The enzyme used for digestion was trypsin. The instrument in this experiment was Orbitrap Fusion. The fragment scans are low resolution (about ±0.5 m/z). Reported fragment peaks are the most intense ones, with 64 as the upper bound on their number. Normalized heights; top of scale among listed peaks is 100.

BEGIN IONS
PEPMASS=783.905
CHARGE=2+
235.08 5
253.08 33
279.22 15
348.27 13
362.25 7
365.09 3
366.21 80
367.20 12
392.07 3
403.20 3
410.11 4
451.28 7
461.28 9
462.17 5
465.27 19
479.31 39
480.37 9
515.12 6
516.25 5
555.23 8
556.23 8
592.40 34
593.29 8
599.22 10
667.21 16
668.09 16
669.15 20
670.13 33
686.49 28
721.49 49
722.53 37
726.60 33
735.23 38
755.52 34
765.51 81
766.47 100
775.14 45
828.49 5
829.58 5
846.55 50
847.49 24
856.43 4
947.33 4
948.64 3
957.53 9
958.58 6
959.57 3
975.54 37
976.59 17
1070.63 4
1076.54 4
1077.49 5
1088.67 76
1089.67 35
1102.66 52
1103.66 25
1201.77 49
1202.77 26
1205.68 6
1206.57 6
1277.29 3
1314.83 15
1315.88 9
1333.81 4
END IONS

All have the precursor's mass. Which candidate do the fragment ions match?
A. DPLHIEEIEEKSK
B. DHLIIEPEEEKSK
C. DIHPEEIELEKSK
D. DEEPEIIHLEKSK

DHLIIEPEEEKSK, choice B. Series b and y, matched ions: 8 for A, 18 for B, 14 for C and 6 for D.

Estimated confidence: 99%
Labelled peaks:
366.21 b3
1088.67 y9
846.55 y7
721.49 b6
1201.77 y10
775.14 p-H2O++
479.31 b4
975.54 y8
1089.67 y9 isotope
592.40 b5
253.08 b2
726.60 y12++
1202.77 y10 isotope
847.49 y7 isotope
465.27 b8-H2O++
976.59 y8 isotope
1314.83 y11
348.27 b3-H2O
367.20 b3 isotope
461.28 b4-H2O
957.53 y8-H2O
1315.88 y11 isotope
480.37 b4 isotope
593.29 b5 isotope
362.25 y3
451.28 a4
1205.68 b10
829.58 y7-NH3
828.49 y7-H2O
235.08 b2-H2O
1076.54 b9
1070.63 y9-H2O
1333.81 b11